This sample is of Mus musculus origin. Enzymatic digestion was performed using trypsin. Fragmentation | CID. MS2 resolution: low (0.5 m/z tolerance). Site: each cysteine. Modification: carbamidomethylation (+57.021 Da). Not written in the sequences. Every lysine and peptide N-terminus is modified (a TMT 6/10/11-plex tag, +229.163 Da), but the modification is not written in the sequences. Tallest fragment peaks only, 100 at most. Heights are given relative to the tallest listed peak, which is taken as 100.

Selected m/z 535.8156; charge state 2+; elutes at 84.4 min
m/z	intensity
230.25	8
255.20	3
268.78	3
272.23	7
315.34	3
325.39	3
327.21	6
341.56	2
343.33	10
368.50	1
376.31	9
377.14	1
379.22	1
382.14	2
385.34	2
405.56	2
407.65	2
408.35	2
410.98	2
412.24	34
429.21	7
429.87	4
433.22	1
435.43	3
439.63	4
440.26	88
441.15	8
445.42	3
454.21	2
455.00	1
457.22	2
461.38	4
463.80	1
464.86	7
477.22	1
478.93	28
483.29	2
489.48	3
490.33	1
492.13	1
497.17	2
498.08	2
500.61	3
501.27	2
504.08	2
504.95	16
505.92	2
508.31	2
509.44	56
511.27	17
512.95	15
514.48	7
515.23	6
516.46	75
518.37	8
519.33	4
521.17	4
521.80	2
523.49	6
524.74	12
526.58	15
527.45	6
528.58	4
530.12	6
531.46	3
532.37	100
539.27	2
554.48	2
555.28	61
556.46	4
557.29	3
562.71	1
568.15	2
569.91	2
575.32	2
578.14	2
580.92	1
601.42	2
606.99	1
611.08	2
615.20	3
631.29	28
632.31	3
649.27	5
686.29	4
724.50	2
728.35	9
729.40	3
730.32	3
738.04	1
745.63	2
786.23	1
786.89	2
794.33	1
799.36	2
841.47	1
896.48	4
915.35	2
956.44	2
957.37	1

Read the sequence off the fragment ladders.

The precursor at m/z 535.8156 with charge 2+ has a neutral mass of 1069.617 Da.

We read the y series from the C-terminus, starting from water plus a proton (19.018):
y? 516.46: +497.44 = an unresolved gap
y? 631.29: +114.83 = D
y? 728.35: +97.06 = P
MH+ - last y ion: 342.27 = L/I with the terminal +229.16

The b series is read from the N-terminus and starts from a proton (1.007):
b1 343.33: +342.32 = L/I with the terminal +229.16
b2 440.26: +96.93 = P
b3 555.28: +115.02 = D
b4 686.29: +131.01 = M
b6 896.48: +210.19 = tentatively L/I + P, order unknown
Mass difference, last b ion to MH+ minus H2O: 156.13 = R

Result: LPDM{210.19}R, incomplete where a mass is shown. L stands for leucine or isoleucine, which have the same mass.

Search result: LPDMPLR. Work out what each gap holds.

PL accounts for the 210.19 gap (calc. 210.137).
The peptide's calculated mass is 1069.616 Da.

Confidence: 85%
Assigned peaks:
440.26  b2
516.46  y4
555.28  b3
412.24  a2
631.29  y5
526.58  parent-H2O^2+
343.33  b1
728.35  y6
441.15  b2 13C
686.29  b4
556.46  b3 13C
896.48  b6
632.31  y5 13C
729.40  y6 13C